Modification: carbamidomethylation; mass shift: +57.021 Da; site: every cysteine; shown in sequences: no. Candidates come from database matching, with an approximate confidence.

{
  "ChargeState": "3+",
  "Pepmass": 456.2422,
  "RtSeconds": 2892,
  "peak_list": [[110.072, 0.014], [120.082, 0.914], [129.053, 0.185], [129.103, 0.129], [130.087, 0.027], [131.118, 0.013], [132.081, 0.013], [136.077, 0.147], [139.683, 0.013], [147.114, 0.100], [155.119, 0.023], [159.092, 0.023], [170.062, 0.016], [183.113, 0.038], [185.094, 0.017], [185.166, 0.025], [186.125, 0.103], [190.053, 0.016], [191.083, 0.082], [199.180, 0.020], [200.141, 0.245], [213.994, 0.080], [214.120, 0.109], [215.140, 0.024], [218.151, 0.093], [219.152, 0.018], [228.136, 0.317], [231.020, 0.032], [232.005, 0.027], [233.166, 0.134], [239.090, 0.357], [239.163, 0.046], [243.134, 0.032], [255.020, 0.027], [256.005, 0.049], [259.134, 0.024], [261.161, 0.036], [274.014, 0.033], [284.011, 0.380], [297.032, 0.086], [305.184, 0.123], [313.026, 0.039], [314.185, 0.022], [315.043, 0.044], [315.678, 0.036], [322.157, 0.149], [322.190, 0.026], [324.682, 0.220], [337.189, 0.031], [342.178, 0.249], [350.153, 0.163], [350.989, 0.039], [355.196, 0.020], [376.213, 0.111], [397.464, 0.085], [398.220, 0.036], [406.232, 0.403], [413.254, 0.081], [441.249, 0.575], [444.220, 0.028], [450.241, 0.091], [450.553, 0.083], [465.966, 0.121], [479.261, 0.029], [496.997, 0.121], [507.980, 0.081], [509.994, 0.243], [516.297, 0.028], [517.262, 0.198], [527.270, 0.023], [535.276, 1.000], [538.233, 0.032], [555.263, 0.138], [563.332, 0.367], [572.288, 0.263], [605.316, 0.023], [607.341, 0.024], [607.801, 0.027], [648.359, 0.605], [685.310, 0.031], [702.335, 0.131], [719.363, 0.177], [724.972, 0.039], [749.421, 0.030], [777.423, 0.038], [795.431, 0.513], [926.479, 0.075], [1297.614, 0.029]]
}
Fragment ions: y1 +K (147.114), y2 +A (218.151), y3 +S (305.184), y4 +T (406.232), y5 +E (535.276), y6 +I (648.359), y6 2+ (324.682), y7 +F (795.431), y7 2+ (398.220), y8 +M (926.479), b2 +NL (228.136), b3 +N (342.178), b4 +V (441.249), b5 +M (572.288), b6 +F (719.363), y1-H2O (129.103), y1-NH3 (130.087), y5-H2O (517.262), y5-H2O 2+ (259.134), y6-H2O 2+ (315.678), y7-H2O (777.423), b5-NH3 (555.263), b6-NH3 (702.335), a2 (200.141), a3 (314.185), a4 (413.254), p-H2O 3+ (450.241), internal NV-CO (186.125), internal NV (214.120), internal IE-CO (215.140), internal FI-CO (233.166), internal IE (243.134), internal FI (261.161), immonium F (120.082), y2 isotope (219.152)
Best candidate: NLNVMFIETSAK
Confidence: 99%
Calculated mass: 1365.6962 Da
Error: +6.2 ppm
Intensity explained: 66%
Protein: Ras-related protein Rab-41 (RAB41, Q5JT25)
Location: 165-176

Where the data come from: The sample originates from Homo sapiens. Enzyme: trypsin. The fragments were produced by HCD.